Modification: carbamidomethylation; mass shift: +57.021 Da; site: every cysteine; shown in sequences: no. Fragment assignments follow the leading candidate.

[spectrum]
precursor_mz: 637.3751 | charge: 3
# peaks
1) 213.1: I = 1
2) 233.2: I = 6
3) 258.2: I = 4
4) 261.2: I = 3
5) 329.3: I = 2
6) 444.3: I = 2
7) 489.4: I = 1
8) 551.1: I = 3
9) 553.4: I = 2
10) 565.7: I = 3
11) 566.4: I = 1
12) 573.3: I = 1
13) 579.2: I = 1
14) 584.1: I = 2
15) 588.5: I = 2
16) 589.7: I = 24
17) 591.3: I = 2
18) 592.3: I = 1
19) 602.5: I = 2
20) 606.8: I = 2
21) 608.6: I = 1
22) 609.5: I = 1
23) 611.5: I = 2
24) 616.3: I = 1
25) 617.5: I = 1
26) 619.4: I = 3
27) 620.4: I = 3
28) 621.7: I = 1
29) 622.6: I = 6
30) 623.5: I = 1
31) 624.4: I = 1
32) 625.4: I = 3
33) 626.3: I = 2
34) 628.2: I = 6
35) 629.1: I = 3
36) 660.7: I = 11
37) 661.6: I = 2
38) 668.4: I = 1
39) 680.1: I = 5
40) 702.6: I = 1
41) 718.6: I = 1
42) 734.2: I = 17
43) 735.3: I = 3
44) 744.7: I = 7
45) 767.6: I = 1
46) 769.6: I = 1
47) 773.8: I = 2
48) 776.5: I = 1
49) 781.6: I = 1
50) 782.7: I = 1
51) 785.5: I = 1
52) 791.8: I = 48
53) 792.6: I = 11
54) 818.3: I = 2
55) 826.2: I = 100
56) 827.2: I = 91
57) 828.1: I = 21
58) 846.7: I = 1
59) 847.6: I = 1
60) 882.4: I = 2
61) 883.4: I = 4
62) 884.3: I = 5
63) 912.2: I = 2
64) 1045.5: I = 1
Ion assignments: b4 = 329.3; y16^3 = 589.7; b12-18^2 = 619.4; y12^2 = 660.7; y13^2 = 734.2; y14^2 = 791.8; y16^2 = 883.4; y17^2 = 912.2
Putative peptide: SGLADFPQVLLNGIPLKK
Conf.: firm, 99%
Calculated monoisotopic mass: 1909.1037 Da
Mass error: -0.1 ppm
Share of listed intensity explained: 25%

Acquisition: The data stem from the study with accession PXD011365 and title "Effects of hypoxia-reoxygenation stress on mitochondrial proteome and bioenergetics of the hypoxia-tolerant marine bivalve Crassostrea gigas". Derived from Magallana gigas. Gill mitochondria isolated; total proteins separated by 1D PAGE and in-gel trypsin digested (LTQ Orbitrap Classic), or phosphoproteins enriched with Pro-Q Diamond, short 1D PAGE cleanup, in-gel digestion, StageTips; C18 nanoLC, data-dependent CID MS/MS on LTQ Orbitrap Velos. Experimental condition: material: gill mitochondria; extract: phosphoprotein-enriched mitochondrial proteins. The proteins were cleaved with trypsin. Expect fragment mass errors of up to 0.5 m/z.